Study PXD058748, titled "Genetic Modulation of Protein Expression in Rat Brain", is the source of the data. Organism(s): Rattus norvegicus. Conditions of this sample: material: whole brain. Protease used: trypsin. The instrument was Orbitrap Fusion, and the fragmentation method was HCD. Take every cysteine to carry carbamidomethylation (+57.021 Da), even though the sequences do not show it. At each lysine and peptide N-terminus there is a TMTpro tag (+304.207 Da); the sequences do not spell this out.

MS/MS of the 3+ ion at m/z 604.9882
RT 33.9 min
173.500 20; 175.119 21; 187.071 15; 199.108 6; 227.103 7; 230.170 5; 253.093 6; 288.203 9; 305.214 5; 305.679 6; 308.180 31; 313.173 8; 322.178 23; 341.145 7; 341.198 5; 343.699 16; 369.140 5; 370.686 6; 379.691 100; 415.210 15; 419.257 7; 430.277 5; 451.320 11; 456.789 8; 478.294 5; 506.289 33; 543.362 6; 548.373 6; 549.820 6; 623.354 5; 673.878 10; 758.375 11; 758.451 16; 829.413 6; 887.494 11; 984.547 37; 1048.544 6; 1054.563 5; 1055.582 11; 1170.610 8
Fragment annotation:
175.119 → y1 +R
288.203 → y2 +I
430.277 → y4 +AA
543.362 → y5 +L
758.451 → y7 +NT
887.494 → y8 +E
984.547 → y9 +P
1055.582 → y10 +A
1170.610 → y11 +D
419.257 → b2 +GG
506.289 → b3 +S
322.178 → b4 2+ +H
758.375 → b5 +D
379.691 → b5 2+
829.413 → b6 +A
415.210 → b6 2+
313.173 → b4-H2O 2+
370.686 → b5-H2O 2+
478.294 → a3
187.071 → internal-DA
199.108 → internal-PE-CO
227.103 → internal-PE
253.093 → internal-HD
341.145 → internal-PEN
305.214 → intact tag
Top hit: GGSHDAPENTLAAIR
Confidence: almost certain, 99%
Competing matches: nothing close
PTMs: only the fixed ones; Molecular formula: C70[13C]7H126N22[15N]2O26; Monoisotopic mass: 1811.9451 Da; Explained intensity: 73%; Bonds covered: 11 of 14; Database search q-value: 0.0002; Residues the ladder does not order: G1-G2, N9-T10